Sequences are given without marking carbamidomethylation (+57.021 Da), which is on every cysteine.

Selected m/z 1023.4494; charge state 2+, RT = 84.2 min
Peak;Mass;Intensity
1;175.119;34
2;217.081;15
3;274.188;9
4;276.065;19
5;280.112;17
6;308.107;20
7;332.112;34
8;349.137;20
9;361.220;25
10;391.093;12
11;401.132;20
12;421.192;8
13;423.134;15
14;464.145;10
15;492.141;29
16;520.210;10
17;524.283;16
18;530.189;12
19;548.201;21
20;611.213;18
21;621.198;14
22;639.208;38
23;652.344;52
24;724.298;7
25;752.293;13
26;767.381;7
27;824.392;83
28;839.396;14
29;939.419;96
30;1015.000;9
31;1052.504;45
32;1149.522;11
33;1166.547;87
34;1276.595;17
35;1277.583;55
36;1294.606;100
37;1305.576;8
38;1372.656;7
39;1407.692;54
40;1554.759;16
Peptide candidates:
  TDDCFIQNIDGDQYSVR: 99%
PTMs: only the fixed ones; Calculated monoisotopic mass: 2044.8796 Da; Measured neutral mass: 2044.884 Da; Residues the ladder does not order: T1-D2, G11-D12
Ions assigned: 175.119 is y1, 217.081 is b2, 274.188 is y2, 276.065 is DC internal, 280.112 is CF-CO internal, 308.107 is CF internal, 332.112 is b3, 361.220 is y3, 391.093 is DDC internal, 421.192 is CFI internal, 423.134 is DCF internal, 464.145 is a4, 492.141 is b4, 524.283 is y4, 611.213 is a5, 621.198 is b5-H2O, 639.208 is b5, 652.344 is y5, 724.298 is a6, 752.293 is b6, 824.392 is y7, 939.419 is y8, 1052.504 is y9, 1149.522 is y10-NH3, 1166.547 is y10, 1276.595 is y11-H2O, 1277.583 is y11-NH3, 1294.606 is y11, 1407.692 is y12, 1554.759 is y13

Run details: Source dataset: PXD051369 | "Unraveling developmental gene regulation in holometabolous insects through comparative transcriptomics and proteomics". Sample species: Bombyx mori. Recorded for this sample: material: whole animal; time: pupa, day 3 post-pupation; stage: pupa. Digestion of the proteins employed trypsin. Instrument: Orbitrap Exploris 480; fragmentation: HCD.